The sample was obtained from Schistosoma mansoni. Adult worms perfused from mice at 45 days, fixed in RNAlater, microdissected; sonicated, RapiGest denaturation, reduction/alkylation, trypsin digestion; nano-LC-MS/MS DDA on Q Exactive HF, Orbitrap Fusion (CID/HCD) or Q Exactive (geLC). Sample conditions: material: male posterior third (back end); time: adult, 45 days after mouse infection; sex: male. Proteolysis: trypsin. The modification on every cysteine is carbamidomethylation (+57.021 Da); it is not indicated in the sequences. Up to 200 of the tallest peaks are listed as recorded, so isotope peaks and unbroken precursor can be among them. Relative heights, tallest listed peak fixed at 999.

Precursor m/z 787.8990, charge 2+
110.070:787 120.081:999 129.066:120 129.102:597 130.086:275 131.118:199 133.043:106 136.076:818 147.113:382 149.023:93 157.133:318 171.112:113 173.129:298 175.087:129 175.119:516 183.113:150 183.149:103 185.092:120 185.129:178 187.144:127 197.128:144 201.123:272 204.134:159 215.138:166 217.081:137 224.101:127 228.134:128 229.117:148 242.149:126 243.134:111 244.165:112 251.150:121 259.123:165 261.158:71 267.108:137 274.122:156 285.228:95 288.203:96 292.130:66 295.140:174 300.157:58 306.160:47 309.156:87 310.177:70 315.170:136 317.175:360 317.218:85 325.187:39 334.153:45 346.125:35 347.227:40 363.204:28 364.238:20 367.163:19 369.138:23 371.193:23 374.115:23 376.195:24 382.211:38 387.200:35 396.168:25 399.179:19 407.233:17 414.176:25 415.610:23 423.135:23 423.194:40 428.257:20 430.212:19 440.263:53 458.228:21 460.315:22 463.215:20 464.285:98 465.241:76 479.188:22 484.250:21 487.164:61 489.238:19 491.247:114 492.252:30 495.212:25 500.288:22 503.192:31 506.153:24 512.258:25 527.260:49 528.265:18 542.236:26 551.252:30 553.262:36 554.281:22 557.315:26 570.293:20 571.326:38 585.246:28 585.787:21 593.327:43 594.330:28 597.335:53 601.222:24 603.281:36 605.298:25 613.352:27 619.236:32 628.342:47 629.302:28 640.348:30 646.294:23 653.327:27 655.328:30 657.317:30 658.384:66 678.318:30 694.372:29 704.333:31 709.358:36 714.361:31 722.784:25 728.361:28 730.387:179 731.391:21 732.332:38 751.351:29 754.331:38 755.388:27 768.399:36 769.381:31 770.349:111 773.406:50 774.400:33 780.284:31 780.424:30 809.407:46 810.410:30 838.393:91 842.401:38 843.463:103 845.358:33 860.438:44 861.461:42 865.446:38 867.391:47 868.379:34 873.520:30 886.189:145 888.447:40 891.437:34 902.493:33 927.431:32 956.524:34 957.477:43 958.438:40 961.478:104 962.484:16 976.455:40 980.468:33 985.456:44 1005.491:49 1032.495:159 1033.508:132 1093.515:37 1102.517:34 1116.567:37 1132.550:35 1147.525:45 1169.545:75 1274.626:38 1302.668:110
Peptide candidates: {"ICSEELLHEFLGK": 0.99}
PTMs: only the fixed ones
Calculated mass: 1573.7810 Da
Explained intensity: 29%
Bonds covered: 9 of 12
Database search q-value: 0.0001
From protein: 2-phosphoxylose phosphatase 1 (A0A3Q0KN94)
Residues: 251-263
Taxon: Schistosoma mansoni
Fragment ions:
- y1 +K, 147.11
- y2 +G, 204.13
- y3 +L, 317.22
- y4 +F, 464.29
- y5 +E, 593.33
- y6 +H, 730.39
- y7 +L, 843.46
- b2 +IC, 274.12
- b5 +SEE, 619.24
- b6 +L, 732.33
- y1-H2O, 129.10
- y1-NH3, 130.09
- b5-H2O, 601.22
- a6, 704.33
- int(SEE), 346.13
- int(HEF-H2O), 396.17
- int(HEF), 414.18
- int(CSEE), 506.15
- int(LHEF), 527.26
- immonium H, 110.07
- immonium F, 120.08
- immonium C(cam), 133.04
- int(LHEF)+i, 528.27
- y5+i, 594.33
- y6+i, 731.39